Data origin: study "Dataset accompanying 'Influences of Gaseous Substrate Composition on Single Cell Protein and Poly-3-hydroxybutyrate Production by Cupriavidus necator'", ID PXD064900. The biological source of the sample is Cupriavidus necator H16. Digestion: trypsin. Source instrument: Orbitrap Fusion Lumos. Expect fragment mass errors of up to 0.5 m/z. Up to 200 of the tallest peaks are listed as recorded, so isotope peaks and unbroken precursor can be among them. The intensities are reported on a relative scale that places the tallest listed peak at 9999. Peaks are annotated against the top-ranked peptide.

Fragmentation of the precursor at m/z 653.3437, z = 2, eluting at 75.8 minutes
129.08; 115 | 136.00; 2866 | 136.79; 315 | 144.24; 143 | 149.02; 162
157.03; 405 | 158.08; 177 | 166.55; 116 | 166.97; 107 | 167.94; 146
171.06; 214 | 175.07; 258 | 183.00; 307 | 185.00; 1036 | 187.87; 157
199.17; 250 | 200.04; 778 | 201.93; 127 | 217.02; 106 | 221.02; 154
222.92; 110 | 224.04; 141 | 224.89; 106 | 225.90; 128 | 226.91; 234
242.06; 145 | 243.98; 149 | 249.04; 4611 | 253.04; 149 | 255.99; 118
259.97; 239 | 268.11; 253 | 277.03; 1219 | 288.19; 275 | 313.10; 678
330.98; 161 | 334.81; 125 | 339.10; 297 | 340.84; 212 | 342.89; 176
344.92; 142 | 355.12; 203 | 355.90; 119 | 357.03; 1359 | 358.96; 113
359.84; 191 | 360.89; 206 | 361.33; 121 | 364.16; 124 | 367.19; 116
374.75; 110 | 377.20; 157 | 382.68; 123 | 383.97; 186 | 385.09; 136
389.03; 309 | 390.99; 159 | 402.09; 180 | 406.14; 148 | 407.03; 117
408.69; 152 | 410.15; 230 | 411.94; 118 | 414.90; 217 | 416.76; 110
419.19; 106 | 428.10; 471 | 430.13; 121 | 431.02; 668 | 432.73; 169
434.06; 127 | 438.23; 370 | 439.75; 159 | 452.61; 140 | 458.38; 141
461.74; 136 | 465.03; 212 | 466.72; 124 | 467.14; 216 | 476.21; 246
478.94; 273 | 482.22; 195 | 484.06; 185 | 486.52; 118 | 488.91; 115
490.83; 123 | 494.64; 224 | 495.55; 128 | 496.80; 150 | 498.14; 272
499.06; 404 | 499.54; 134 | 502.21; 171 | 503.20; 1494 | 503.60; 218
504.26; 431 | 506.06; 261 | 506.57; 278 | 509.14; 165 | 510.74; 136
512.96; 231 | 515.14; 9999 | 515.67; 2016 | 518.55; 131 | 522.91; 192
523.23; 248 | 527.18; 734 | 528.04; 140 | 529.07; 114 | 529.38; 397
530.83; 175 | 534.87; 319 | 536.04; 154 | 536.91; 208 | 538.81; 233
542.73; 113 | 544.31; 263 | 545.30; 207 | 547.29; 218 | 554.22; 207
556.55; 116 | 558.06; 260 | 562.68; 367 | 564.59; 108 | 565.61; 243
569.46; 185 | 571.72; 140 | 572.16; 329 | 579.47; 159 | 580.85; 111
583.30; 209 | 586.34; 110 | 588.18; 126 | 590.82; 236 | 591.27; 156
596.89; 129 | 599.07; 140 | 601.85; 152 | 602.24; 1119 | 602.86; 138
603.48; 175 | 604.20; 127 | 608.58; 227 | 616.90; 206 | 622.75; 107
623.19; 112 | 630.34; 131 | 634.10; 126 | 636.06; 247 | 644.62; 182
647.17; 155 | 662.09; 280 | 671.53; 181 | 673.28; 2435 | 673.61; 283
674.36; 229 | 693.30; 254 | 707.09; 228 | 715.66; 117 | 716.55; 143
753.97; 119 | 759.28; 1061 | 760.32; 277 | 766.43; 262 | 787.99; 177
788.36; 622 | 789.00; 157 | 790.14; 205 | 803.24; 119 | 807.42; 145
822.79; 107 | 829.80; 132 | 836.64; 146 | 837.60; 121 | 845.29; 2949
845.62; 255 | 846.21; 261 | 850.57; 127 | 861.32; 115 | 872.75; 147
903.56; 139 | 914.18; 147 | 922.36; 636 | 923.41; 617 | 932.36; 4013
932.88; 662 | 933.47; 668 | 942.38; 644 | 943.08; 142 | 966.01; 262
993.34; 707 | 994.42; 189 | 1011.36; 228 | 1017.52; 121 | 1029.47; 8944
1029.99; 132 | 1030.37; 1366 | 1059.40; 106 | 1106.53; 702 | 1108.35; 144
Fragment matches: 157.03 -> y1-H2O, 175.07 -> y1, 249.04 -> a2, 277.03 -> b2, 288.19 -> y2, 357.03 -> b3-NH3, 503.20 -> y4, 515.14 -> y10++, 602.24 -> y5, 673.28 -> y6, 788.36 -> y7, 845.29 -> y8, 932.36 -> y9, 1029.47 -> y10
Candidate: YLPSGDAVTNIR, 99%
Modified residues: none
Monoisotopic mass: 1304.6725 Da
Precursor mass error: +0.3 ppm
Matched intensity: 46%
Bonds covered: 9 of 11
Stretches of unproven order: Y1-L2, T9-N10